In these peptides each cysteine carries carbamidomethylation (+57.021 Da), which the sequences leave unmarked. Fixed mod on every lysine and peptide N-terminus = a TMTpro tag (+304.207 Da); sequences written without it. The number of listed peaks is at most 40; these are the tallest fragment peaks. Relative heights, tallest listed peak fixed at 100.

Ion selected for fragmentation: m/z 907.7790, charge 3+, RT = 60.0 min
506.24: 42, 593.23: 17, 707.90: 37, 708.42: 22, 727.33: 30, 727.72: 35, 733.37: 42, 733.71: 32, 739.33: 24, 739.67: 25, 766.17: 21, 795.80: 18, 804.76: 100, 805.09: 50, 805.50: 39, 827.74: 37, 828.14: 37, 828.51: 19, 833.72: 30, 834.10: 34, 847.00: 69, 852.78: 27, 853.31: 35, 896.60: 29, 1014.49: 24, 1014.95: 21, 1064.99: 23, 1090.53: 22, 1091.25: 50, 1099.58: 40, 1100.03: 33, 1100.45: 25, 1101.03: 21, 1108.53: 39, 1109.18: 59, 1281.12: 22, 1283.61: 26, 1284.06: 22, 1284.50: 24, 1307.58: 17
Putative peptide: SKEQMSDCSHTQTSPVSGF, about even, 60%; alternatively another sequence or form, about even, 40%
Identified fragments: 506.24 y5; 593.23 y6 +S; 1307.58 y12; 707.90 b7++; 1014.49 b12++; 1064.99 b13++ +T; 1108.53 b14++ +S; 739.67 b14+++; 804.76 b16+++ +PV; 834.10 b17+++ +S; 852.78 b18+++ +G

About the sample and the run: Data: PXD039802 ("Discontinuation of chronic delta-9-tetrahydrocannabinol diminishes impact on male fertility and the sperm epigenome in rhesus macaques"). The biological source of the sample is Macaca mulatta. Sample details: run type: fraction series; material: seminal fluid; mixed conditions: pre-THC, moderate THC, heavy THC and post-discontinuation samples plus pooled reference. Protein cleavage by trypsin. MS used: Orbitrap Fusion. Fragment masses are of low resolution, good to about 0.5 m/z.